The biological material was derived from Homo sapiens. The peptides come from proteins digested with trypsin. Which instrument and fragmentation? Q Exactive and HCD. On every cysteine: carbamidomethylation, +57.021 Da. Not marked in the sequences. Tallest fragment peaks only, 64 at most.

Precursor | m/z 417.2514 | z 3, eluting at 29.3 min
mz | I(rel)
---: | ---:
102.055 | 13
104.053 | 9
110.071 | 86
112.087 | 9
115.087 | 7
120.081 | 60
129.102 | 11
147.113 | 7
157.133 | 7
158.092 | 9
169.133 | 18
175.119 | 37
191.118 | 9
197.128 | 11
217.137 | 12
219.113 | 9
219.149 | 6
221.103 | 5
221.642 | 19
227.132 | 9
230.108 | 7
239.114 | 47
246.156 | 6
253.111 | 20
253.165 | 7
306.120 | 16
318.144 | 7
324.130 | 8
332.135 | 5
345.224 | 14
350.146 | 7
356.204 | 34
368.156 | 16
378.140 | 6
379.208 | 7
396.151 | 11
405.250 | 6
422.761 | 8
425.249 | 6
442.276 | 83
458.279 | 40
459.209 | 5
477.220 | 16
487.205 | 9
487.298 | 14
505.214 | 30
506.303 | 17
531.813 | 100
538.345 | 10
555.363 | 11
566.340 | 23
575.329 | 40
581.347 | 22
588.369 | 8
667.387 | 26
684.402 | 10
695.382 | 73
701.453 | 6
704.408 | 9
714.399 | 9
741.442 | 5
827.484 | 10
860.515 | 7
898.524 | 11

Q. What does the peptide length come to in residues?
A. A total of 12 residues.

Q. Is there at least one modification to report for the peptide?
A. No modification to report.

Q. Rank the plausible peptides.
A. RAGAPLEIPVAR, probability 99%

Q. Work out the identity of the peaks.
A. 102.06: imm E | 112.09: imm R-NH3 | 158.09: y1-NH3 | 175.12: y1 | 221.64: y4++ | 227.13: b5++ | 246.16: y2 | 345.22: y3 | 356.20: b4 | 425.25: y4-NH3 | 442.28: y4 | 538.35: a6 | 555.36: y5 | 566.34: b6 | 667.39: a7 | 684.40: y6 | 695.38: b7
Likely interfering peptide: HTEHVFALRPVGFR, charge 4, m/z 417.23; its peaks: 239.11: b2 | 368.16: b3 | 379.21: y3 | 505.21: b4 | 575.33: y5